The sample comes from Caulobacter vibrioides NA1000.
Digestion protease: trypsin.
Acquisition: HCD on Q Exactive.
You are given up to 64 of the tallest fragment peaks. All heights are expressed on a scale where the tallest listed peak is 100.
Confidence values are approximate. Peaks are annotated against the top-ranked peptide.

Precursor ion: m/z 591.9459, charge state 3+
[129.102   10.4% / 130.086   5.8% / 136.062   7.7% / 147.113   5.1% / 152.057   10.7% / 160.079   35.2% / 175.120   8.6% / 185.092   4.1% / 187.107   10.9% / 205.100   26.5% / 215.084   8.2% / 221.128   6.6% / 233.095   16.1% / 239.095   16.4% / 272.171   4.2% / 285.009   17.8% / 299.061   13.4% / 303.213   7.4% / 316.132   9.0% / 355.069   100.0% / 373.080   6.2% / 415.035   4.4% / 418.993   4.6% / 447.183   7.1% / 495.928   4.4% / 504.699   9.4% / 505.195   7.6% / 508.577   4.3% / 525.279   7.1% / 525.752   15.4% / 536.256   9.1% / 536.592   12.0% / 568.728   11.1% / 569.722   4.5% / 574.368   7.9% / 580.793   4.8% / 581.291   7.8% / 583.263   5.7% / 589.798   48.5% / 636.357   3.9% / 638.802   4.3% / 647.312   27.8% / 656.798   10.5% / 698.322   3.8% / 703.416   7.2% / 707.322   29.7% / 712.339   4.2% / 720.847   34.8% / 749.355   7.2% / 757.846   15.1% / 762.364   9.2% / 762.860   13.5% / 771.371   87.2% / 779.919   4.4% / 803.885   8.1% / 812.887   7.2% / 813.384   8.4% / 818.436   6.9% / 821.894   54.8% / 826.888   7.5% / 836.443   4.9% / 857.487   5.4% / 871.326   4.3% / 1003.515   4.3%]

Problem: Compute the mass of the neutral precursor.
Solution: Evaluating 3 × (m/z − 1.00728) gives 1772.816 Da.

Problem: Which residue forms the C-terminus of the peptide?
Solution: Lysine [K].

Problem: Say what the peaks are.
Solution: 147.113 [y1], 303.213 [y2], 525.279 [y8(2+)], 589.798 [y9(2+)], 647.312 [y10(2+)], 720.847 [y11(2+)], 771.371 [y12(2+)], 821.894 [y13(2+)], 233.095 [b2], 129.102 [y1-H2O], 130.086 [y1-NH3], 580.793 [y9-H2O(2+)], 581.291 [y9-NH3(2+)], 638.802 [y10-NH3(2+)], 712.339 [y11-NH3(2+)], 762.364 [y12-H2O(2+)], 762.860 [y12-NH3(2+)], 812.887 [y13-H2O(2+)], 813.384 [y13-NH3(2+)], 215.084 [b2-H2O], 316.132 [b3-H2O], 205.100 [a2]

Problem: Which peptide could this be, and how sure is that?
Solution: MTTFDEREQGFERK
Estimated confidence: 99%